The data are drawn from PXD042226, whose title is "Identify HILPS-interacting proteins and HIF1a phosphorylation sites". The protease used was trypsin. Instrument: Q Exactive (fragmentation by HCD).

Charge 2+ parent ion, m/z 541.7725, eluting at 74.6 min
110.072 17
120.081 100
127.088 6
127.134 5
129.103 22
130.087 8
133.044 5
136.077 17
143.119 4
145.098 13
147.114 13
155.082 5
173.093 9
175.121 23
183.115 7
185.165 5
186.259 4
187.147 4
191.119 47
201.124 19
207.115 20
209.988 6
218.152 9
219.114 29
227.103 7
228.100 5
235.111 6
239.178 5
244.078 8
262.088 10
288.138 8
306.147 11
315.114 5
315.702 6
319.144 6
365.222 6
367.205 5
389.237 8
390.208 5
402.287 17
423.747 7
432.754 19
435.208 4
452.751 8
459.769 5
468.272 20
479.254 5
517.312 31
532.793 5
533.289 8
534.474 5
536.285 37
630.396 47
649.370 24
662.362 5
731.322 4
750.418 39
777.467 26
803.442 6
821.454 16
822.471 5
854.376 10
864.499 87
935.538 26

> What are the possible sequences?
- C[+57.0215]TATLGNFAK 99%

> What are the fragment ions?
imm F (120.081) | y1-H2O (129.103) | y1-NH3 (130.087) | a1 (133.044) | y1 (147.114) | y2-NH3 (201.124) | y2 (218.152) | b2-H2O (244.078) | b2 (262.088) | b3-H2O (315.114) | int(GNF) (319.144) | y3 (365.222) | y7-NH3 2+ (367.205) | y9-H2O 2+ (452.751) | y5 (536.285) | y6 (649.370) | y7 (750.418) | y8-H2O (803.442) | y8 (821.454)

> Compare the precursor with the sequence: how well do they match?
Error +7.2 ppm vs. calculated m/z 541.7686.

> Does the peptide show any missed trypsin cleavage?
It has none.

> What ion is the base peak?
The ion at m/z 120.081 is imm F, corresponding to the immonium ion of phenylalanine.